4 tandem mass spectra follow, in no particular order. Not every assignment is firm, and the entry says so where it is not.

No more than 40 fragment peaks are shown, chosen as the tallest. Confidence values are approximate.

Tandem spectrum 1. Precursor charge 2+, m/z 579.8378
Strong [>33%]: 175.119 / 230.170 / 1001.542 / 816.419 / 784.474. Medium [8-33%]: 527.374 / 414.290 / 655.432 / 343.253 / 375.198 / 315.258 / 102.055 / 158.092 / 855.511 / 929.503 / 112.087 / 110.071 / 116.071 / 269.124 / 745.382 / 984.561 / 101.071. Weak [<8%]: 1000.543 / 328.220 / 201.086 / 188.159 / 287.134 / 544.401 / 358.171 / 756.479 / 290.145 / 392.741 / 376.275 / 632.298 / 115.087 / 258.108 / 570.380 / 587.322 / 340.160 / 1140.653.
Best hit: [TMT6plex]-IALQEAER [firm]
From protein: Laminin subunit beta-1 (NEMVEDRAFT_v1g187372, A7S9X8); Neutral mass: 1157.661 Da; Cleavage: one end was not made by the enzyme; Residues the ladder does not order: none
Marked peaks: 175.119 [y1]; 375.198 [y3]; 632.298 [y5]; 745.382 [y6]; 816.419 [y7]; 343.253 [b1]; 414.290 [b2]; 527.374 [b3]; 655.432 [b4]; 784.474 [b5]; 855.511 [b6]; 984.561 [b7]; 158.092 [y1-NH3]; 287.134 [y2-NH3]; 358.171 [y3-NH3]; 315.258 [a1]; 756.479 [a5]; 201.086 [int EA]; 258.108 [int QE]; 101.071 [imm(Q)]; 102.055 [imm(E)]; 112.087 [imm(R-NH3)]; 230.170 [cleaved tag]

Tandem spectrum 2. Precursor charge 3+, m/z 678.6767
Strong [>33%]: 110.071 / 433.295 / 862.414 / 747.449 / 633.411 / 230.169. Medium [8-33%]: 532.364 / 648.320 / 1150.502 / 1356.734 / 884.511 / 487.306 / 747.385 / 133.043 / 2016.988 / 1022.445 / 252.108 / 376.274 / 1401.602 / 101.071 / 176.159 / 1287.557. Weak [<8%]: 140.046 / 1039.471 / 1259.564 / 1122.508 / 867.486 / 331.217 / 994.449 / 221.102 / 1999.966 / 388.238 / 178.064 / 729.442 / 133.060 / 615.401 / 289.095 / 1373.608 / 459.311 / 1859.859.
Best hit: unidentified
Neutral mass: 2033.008 Da

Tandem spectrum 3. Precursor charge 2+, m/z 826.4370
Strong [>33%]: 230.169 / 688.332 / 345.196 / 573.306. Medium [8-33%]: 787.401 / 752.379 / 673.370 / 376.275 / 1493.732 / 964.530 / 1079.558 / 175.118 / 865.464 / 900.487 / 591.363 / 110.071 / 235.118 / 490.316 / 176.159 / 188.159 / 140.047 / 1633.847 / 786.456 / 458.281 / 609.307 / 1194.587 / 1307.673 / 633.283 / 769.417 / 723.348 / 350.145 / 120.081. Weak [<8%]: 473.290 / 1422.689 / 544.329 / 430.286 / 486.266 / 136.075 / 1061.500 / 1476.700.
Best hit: none found
Neutral mass: 1650.859 Da

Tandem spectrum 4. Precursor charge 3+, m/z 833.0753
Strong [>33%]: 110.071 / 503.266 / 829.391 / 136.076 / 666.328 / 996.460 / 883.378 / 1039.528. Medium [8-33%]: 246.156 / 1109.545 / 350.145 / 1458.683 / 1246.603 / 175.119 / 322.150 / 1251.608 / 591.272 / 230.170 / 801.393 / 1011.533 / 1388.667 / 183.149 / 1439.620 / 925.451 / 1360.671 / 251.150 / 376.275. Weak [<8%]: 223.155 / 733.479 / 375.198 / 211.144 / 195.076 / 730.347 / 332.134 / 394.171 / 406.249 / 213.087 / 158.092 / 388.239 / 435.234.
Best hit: [TMT6plex]-TGN[Deamidated]YYPLPDHLIYESEEAR [firm]
From protein: Laminin subunit beta-1 (NEMVEDRAFT_v1g187372, A7S9X8); Neutral mass: 2496.204 Da; Residues the ladder does not order: T1-G2, P6-L7, P8-D9, Y13-E14, S15-E16
Marked peaks: 175.119 [y1]; 246.156 [y2]; 375.198 [y3]; 591.272 [y5]; 883.378 [y7]; 996.460 [y8]; 1109.545 [y9]; 1246.603 [y10]; 1458.683 [y12]; 388.239 [b2]; 503.266 [b3]; 666.328 [b4]; 829.391 [b5]; 1039.528 [b7]; 1251.608 [b9]; 1388.667 [b10]; 158.092 [y1-NH3]; 801.393 [a5]; 1011.533 [a7]; 1360.671 [a10]; 183.149 [int PL-CO]; 211.144 [int PL]; 213.087 [int PD]; 223.155 [int HL-CO]; 251.150 [int HL]; 350.145 [int PDH]; 110.071 [imm(H)]; 136.076 [imm(Y)]; 230.170 [cleaved tag]

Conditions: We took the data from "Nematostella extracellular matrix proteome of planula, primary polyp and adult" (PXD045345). Sample from Nematostella vectensis. The proteins underwent trypsin digestion. What were the spectra measured on? Q Exactive.